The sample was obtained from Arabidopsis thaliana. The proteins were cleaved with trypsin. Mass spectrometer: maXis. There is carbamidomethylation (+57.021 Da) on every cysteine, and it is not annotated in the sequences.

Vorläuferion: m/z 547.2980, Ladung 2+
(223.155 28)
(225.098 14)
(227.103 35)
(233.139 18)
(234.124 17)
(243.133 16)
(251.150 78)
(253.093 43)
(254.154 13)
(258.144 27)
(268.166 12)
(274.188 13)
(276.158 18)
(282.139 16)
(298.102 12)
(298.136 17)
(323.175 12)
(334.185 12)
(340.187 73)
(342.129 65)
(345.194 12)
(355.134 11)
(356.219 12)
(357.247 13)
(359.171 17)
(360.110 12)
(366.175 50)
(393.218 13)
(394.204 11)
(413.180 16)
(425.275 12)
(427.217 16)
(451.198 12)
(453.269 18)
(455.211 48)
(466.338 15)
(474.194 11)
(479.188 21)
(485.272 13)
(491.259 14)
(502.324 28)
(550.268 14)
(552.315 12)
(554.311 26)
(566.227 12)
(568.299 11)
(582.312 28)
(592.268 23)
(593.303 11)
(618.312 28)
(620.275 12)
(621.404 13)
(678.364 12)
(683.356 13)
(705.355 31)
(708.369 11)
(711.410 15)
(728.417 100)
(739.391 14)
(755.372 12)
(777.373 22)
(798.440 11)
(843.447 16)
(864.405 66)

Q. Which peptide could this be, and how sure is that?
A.
  IHDPELLEK, 99%

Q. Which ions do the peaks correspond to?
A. 223.155 (a2), 233.139 (b2-18), 251.150 (b2), 258.144 (y2-18), 276.158 (y2), 340.187 (PEL internal), 342.129 (DPE internal), 356.219 (ELL internal), 366.175 (b3), 453.269 (PELL internal), 455.211 (DPEL internal), 479.188 (HDPE internal), 502.324 (y4), 582.312 (PELLE internal), 592.268 (b5), 705.355 (b6), 728.417 (y6), 843.447 (y7)